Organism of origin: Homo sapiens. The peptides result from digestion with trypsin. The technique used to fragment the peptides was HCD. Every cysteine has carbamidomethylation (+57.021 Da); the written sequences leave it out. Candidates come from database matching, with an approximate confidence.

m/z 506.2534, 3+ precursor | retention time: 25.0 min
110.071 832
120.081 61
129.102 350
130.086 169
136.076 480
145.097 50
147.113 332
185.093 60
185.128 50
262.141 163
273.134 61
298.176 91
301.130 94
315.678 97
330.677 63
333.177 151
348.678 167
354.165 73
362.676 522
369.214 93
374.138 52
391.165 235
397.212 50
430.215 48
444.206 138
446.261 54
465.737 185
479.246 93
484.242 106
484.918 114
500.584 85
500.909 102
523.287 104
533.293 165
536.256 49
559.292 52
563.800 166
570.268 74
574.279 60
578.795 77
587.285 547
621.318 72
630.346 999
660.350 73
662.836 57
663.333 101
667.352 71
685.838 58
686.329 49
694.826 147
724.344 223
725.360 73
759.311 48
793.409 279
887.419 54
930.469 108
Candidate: KM[+15.9949]DPVHYPSLADK (prob. 99%)
PTMs: oxidation on M2; Calculated monoisotopic mass: 1515.7392 Da; Backbone bonds with an ion: 11 of 12; Neutral mass: 1515.738 Da; Residues the ladder does not order: P4-V5
Ion assignments:
110.071 832 imm(H)
120.081 61 n/a
129.102 350 y1-H2O
130.086 169 y1-NH3
136.076 480 imm(Y)
145.097 50 n/a
147.113 332 y1
185.093 60 internal PS
185.128 50 internal LA
262.141 163 y2
273.134 61 internal HY-CO
298.176 91 internal PSL
301.130 94 internal HY
315.678 97 y6(2+)
330.677 63 n/a
333.177 151 y3
348.678 167 n/a
354.165 73 b6-NH3(2+)
362.676 522 b6(2+)
369.214 93 internal PSLA
374.138 52 b3-NH3
391.165 235 b3
397.212 50 y7(2+)
430.215 48 n/a
444.206 138 b7(2+)
446.261 54 y4
465.737 185 y8(2+)
479.246 93 n/a
484.242 106 internal PSLAD
484.918 114 prec-CH4SO(3+)
500.584 85 prec-NH3(3+)
500.909 102 n/a
523.287 104 b5-CH4SO
533.293 165 y5
536.256 49 b9(2+)
559.292 52 a5
563.800 166 y10(2+)
570.268 74 b5-NH3
574.279 60 n/a
578.795 77 n/a
587.285 547 b5
621.318 72 y11(2+)
630.346 999 y6
660.350 73 b6-CH4SO
662.836 57 n/a
663.333 101 n/a
667.352 71 n/a
685.838 58 n/a
686.329 49 n/a
694.826 147 y12(2+)
724.344 223 b6
725.360 73 n/a
759.311 48 n/a
793.409 279 y7
887.419 54 b7
930.469 108 y8